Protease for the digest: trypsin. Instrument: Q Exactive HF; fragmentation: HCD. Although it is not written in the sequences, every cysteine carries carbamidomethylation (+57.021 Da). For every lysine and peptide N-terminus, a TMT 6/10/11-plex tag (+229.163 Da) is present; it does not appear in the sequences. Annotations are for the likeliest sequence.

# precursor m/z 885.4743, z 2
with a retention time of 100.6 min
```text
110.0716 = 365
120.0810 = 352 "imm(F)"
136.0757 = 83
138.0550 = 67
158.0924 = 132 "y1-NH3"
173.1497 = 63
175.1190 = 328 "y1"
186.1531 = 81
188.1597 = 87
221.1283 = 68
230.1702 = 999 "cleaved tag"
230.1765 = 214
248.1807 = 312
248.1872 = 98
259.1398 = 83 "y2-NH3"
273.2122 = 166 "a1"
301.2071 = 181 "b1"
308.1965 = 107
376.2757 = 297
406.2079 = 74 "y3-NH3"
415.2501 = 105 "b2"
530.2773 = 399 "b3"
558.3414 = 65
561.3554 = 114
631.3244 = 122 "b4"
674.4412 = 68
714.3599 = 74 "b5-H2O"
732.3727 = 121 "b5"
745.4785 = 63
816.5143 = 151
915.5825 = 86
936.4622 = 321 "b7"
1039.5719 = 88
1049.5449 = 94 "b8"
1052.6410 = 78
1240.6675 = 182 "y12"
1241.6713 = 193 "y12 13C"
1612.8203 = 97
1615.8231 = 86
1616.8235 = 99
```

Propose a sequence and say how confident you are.
ANDTTFGLAAGVFTR
How sure: very strong
Other contenders: -

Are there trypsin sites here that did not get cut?
The peptide contains none.

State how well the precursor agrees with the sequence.
Calculation gives m/z 885.4728, hence an error of +1.7 ppm.

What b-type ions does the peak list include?
b1, b2, b3, b4, b5, b7 and b8.

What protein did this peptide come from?
4-trimethylaminobutyraldehyde dehydrogenase (ALDH9A1, P49189), residues 412 to 426.